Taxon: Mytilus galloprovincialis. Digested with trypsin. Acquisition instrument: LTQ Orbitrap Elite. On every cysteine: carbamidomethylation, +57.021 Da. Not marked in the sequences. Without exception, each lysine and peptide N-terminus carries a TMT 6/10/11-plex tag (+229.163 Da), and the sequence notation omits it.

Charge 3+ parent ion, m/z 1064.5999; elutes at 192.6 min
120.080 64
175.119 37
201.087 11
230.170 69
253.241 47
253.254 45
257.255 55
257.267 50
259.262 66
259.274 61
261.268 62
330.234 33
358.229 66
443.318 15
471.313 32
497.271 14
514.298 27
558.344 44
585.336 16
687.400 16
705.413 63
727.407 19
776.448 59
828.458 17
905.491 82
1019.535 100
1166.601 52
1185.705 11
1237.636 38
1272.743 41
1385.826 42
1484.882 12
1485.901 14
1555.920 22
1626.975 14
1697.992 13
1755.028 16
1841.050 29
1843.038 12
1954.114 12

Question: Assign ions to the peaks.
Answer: 175.119 is y1, 514.298 is y4, 585.336 is y5, 727.407 is y7, 828.458 is y8, 1185.705 is y9, 1272.743 is y10, 1385.826 is y11, 1484.882 is y12, 1555.920 is y13, 1626.975 is y14, 1697.992 is y15, 1755.028 is y16, 358.229 is b1, 471.313 is b2, 558.344 is b3, 705.413 is b4, 776.448 is b5, 905.491 is b6, 1019.535 is b7, 1166.601 is b8, 1237.636 is b9, 497.271 is y4-NH3, 687.400 is b4-H2O, 330.234 is a1, 443.318 is a2, 201.087 is int(AE), 120.080 is immonium F, 230.170 is whole tag

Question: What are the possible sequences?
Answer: QLSFAENFALSGAAAVISKTAAAPIER
Probability correct: 0.99

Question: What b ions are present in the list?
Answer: b1, b2, b3, b4, b5, b6, b7, b8 and b9.

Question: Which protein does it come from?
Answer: ADP/ATP translocase (MGAL_10B012675, A0A8B6GV47), residues 4 to 30.

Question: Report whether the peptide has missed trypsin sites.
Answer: Yes; the enzyme missed 1, after K19.

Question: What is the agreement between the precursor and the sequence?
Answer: Error in ppm: +0.7 (calculated m/z 1064.5991).